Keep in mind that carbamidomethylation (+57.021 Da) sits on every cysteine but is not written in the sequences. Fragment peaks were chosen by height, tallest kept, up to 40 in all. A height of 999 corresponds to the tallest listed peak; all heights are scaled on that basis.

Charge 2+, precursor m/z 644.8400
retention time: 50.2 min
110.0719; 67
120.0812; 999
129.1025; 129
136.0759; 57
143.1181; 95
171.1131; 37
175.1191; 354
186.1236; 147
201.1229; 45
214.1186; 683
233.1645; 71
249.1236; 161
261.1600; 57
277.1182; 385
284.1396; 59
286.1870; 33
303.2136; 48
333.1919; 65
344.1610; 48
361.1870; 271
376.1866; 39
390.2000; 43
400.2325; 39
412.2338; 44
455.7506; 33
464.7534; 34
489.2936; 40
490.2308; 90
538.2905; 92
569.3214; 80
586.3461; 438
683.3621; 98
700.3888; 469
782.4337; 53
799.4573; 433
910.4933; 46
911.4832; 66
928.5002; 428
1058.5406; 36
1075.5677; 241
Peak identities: 175.1191 [y1] | 303.2136 [y2] | 489.2936 [y3] | 586.3461 [y4] | 700.3888 [y5] | 799.4573 [y6] | 400.2325 [y6^2] | 928.5002 [y7] | 464.7534 [y7^2] | 1075.5677 [y8] | 538.2905 [y8^2] | 214.1186 [b2] | 361.1870 [b3] | 490.2308 [b4] | 286.1870 [y2-NH3] | 569.3214 [y4-NH3] | 683.3621 [y5-NH3] | 782.4337 [y6-NH3] | 910.4933 [y7-H2O] | 455.7506 [y7-H2O^2] | 1058.5406 [y8-NH3] | 186.1236 [a2] | 333.1919 [a3] | 233.1645 [int. LF-CO] | 249.1236 [int. FE-CO] | 261.1600 [int. LF] | 277.1182 [int. FE] | 284.1396 [int. PW] | 376.1866 [int. FEV] | 390.2000 [int. LFE] | 412.2338 [int. PWK] | 120.0812 [imm F]
Best hit: (carb)-GLFEVNPWKR
Chance of being right: 0.90
Other possibilities: none
Modifications: carbamylation on the N-terminus; Formula: C60H89N17O15; Calculated mass: 1287.6724 Da; Intensity explained: 92%; From protein: Adipocyte plasma membrane-associated protein (APMAP, Q9HDC9); Residues: 171-180; Residues the ladder does not order: G1-L2

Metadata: Organism(s): Homo sapiens. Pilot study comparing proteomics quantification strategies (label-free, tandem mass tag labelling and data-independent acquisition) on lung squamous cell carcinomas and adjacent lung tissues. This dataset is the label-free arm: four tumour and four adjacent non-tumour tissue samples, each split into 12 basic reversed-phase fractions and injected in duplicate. Conditions of this sample: material: lung tissue; clinical group: adjacent non-tumor lung; method: label-free LC-MS/MS, Q Exactive, basic reversed-phase fractionation; fraction: bRPLC fraction 12. The sample was digested using trypsin. How were the ions fragmented? By HCD.